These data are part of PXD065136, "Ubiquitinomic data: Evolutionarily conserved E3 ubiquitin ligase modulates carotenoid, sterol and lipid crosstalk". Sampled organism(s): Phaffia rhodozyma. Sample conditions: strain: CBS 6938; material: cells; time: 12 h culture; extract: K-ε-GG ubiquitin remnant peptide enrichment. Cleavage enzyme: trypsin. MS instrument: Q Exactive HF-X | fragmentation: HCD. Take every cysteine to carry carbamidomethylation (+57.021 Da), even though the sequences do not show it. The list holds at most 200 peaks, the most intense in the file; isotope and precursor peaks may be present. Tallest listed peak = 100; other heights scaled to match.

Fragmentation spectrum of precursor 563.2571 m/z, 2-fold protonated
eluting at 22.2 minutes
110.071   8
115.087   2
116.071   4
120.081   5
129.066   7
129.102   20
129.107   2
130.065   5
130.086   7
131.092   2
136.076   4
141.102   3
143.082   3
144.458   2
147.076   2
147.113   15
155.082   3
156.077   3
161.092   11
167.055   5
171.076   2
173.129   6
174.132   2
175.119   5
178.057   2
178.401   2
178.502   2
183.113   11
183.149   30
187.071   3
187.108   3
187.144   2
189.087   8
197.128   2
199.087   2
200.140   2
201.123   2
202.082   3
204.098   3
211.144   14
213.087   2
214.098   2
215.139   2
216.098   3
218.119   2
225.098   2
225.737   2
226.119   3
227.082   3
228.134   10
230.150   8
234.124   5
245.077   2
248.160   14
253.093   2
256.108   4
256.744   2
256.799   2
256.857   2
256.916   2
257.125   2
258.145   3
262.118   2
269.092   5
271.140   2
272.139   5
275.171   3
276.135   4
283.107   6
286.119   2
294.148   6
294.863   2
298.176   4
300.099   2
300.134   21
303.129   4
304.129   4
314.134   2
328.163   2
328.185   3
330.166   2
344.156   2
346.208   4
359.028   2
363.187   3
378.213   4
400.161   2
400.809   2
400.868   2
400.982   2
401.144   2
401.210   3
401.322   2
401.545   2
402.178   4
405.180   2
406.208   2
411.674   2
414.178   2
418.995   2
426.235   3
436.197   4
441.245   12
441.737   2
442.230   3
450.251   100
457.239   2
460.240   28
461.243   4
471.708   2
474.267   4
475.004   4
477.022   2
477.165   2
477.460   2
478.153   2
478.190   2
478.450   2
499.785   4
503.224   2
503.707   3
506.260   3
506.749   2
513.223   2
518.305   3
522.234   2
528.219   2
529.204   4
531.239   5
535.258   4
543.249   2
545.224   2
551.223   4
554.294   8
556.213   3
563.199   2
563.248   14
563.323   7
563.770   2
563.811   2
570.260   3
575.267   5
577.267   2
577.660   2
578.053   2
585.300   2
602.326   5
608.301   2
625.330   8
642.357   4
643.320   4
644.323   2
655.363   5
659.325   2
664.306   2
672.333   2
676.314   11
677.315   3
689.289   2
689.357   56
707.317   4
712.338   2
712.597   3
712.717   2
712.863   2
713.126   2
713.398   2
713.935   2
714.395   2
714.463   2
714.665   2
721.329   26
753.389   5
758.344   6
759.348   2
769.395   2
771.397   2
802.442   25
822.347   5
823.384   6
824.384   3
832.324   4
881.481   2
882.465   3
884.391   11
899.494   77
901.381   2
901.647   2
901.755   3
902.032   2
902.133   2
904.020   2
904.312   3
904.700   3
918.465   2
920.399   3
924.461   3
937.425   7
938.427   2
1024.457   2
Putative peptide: TSNFTDPDTK (prob. 0.99)
Modifications: none
Formula: C47H72N12O20
Theoretical neutral mass: 1124.4986 Da
Cleavages seen: 9 of 9
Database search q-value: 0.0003
Source protein: Vacuolar protein sorting-associated protein (A0A0F7SW52)
Organism: Phaffia rhodozyma
Neutral mass: 1124.500 Da
Order taken from the database: none
Annotated peaks: 460.240 y4, 129.102 y1-H2O, 147.113 y1, 248.160 y2, 161.092 a2, 676.314 y6, 189.087 b2, 230.150 y2-H2O, 937.425 y8, 130.086 y1-NH3, 823.384 y7, 120.081 imm(F), 575.267 y5, 461.243 y4 iso1, 303.129 b3, 677.315 y6 iso1, 920.399 y8-NH3, 824.384 y7 iso1, 363.187 y3, 442.230 y4-H2O, 938.427 y8 iso1, 171.076 b2-H2O, 1024.457 y9
Probably mixed in: GAVPLSQQAQK [z=2] - 129.066 b2, 228.134 b3, 275.171 y2, 346.208 y3, 474.267 y4, 602.326 y5, 689.357 y6, 802.442 y7, 899.494 y8